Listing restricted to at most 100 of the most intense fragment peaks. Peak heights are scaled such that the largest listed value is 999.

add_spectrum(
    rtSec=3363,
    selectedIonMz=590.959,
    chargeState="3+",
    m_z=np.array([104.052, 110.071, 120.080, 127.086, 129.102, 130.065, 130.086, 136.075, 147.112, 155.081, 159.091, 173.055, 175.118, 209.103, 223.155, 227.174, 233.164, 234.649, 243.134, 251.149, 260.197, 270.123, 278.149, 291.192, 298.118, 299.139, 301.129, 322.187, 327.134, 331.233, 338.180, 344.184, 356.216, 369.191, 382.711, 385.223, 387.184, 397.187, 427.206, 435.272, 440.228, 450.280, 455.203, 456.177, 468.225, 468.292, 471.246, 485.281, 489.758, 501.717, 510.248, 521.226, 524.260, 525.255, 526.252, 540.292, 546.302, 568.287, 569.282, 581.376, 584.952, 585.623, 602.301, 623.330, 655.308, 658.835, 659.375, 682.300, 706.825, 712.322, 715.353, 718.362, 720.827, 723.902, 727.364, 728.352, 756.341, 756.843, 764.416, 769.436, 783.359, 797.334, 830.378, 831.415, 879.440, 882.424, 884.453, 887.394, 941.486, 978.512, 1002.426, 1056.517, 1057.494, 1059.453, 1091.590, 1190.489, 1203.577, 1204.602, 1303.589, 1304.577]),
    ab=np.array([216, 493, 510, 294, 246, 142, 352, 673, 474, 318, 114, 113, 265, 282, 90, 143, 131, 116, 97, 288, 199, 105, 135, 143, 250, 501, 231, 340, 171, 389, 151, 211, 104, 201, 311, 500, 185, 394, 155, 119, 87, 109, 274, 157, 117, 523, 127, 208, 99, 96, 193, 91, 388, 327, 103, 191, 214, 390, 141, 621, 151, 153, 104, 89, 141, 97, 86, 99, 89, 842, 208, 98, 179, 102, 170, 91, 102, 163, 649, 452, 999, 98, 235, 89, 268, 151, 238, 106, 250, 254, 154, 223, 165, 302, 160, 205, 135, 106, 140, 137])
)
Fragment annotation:
- y1 +K, 147.112
- y2 +I, 260.197
- y3 +A, 331.233
- y4 +H, 468.292
- y4++, 234.649
- y5 +L, 581.376
- y5++, 291.192
- y7 +GM, 769.436
- y7++, 385.223
- y8 +D, 884.453
- y9 +G, 941.486
- y9++, 471.246
- y10 +D, 1056.517
- y11 +F, 1203.577
- y11++, 602.301
- y12++ +L, 658.835
- y13++ +H, 727.364
- b2 +GP, 155.081
- b4 +YH, 455.203
- b5 +L, 568.287
- b6 +F, 715.353
- b7 +D, 830.378
- b8 +G, 887.394
- b9 +D, 1002.426
- b9++, 501.717
- b10 +G, 1059.453
- b11 +M, 1190.489
- b12 +L, 1303.589
- b13++ +H, 720.827
- b14++ +A, 756.341
- y1-H2O, 129.102
- y1-NH3, 130.086
- y4-H2O, 450.280
- y13-H2O++, 718.362
- b10-H2O++, 521.226
- a2, 127.086
- a4, 427.206
- a5, 540.292
- p-H2O+++, 584.952
- DG internal, 173.055
- HA internal, 209.103
- HL-CO internal, 223.155
- HL internal, 251.149
- YH internal, 301.129
- LHA internal, 322.187
- LHAI internal, 435.272
- immonium M, 104.052
- immonium H, 110.071
- immonium F, 120.080
- immonium Y, 136.075
- b14++ M+1, 756.843
Peptide: GPYHLFDGDGMLHAIK
Chance of being right: 0.99
Formula: C81H119N21O22S | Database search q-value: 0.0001 | Neutral mass: 1769.855 Da
Probably mixed in: YYEIILVDPAHNAVR (3+, m/z 591.65): y1 175.118, b2 327.134, b3 456.177, y7 764.416, y8 879.440, y9 978.512, y10 1091.590

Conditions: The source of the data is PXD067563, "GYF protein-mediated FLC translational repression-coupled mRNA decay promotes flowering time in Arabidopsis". The sample analysed here came from Arabidopsis thaliana. Conditions of this sample: material: seedlings; time: 1 week old; genotype: wild type; treatment: GFP-Trap pull-down; extract: GFP-Trap immunoprecipitate, on-bead digest. The digestion used trypsin. The mass spectrometer used was Orbitrap Eclipse, with HCD as the fragmentation method.